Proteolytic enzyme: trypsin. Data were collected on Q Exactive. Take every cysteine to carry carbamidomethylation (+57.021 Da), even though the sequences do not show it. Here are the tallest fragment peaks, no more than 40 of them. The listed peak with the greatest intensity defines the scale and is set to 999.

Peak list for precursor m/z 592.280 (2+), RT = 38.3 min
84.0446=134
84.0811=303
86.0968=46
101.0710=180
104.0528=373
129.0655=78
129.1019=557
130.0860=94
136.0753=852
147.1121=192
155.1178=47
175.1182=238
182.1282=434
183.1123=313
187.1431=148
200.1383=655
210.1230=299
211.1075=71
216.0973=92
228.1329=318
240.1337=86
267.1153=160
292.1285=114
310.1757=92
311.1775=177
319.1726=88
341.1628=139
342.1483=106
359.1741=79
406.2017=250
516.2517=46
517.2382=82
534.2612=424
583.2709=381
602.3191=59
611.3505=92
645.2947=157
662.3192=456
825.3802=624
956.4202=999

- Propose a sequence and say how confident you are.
  QVMYQQSSGR [confident]

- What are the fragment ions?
    84.0446 Q-NH3 immonium
  101.0710 a1
  104.0528 M immonium
  136.0753 Y immonium
  175.1182 y1
  200.1383 a2
  210.1230 b2-H2O
  211.1075 b2-NH3
  216.0973 int QS
  228.1329 b2
  292.1285 int YQ
  319.1726 y3
  341.1628 b3-H2O
  342.1483 b3-NH3
  359.1741 b3
  406.2017 y4
  516.2517 y5-H2O
  517.2382 y5-NH3
  534.2612 y5
  583.2709 precursor-H2O 2+
  645.2947 y6-NH3
  662.3192 y6
  825.3802 y7
  956.4202 y8

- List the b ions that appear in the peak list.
  b2 and b3.